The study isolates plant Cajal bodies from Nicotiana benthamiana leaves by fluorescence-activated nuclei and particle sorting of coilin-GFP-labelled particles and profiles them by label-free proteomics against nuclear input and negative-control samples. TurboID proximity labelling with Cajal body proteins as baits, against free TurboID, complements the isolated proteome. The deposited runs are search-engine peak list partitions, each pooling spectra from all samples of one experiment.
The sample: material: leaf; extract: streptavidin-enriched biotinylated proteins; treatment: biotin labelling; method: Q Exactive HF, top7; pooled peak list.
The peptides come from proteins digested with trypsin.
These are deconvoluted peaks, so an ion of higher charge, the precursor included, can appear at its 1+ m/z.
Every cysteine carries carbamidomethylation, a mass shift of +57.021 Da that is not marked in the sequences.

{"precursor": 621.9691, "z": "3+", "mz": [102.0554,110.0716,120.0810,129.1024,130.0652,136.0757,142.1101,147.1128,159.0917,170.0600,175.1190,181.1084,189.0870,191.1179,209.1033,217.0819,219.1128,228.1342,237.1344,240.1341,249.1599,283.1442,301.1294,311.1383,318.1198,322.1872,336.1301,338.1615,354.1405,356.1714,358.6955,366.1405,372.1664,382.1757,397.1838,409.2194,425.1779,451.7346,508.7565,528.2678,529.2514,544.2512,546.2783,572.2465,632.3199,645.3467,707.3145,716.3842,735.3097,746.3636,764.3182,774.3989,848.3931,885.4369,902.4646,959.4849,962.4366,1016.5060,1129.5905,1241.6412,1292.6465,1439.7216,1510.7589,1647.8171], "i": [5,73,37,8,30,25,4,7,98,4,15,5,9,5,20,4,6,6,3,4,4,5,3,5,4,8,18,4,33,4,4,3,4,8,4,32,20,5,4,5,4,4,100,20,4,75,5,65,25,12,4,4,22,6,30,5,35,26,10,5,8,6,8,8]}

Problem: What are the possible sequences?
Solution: SEHAFYLNWAVHSFR
Certainty: 0.99

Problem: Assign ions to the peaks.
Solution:
102.0554 immonium E
110.0716 immonium H
120.0810 immonium F
136.0757 immonium Y
159.0917 immonium W
175.1190 y1
181.1084 internal HA-CO
189.0870 a2
191.1179 internal AF-CO
209.1033 internal HA
217.0819 b2
219.1128 internal AF
228.1342 internal LN
237.1344 internal VH
283.1442 internal FY-CO
301.1294 internal NW
311.1383 internal FY
322.1872 y2
336.1301 b3-H2O
354.1405 b3
356.1714 internal HAF
358.6955 y6++
372.1664 internal NWA
382.1757 internal AFY
397.1838 a4
409.2194 y3
425.1779 b4
451.7346 y7++
508.7565 y8++
528.2678 y4-H2O
529.2514 y4-NH3
544.2512 a5
546.2783 y4
572.2465 b5
645.3467 y5
707.3145 a6
716.3842 y6
735.3097 b6
848.3931 b7
885.4369 y7-NH3
902.4646 y7
962.4366 b8
1016.5060 y8
1129.5905 y9
1292.6465 y10
1439.7216 y11
1510.7589 y12
1647.8171 y13

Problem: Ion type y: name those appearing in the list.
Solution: y1, y2, y3, y4, y5, y6, y7, y8, y9, y10, y11, y12 and y13.

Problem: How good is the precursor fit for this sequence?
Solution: Theoretical m/z = 621.9690, thus error = +0.1 ppm.

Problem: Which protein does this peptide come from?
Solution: 5-methyltetrahydropteroyltriglutamate--homocysteine S-methyltransferase (LOC104237549, A0A1U7XK88, Nicotiana sylvestris), residues 618 to 632; number of other genes with the same peptide: 1.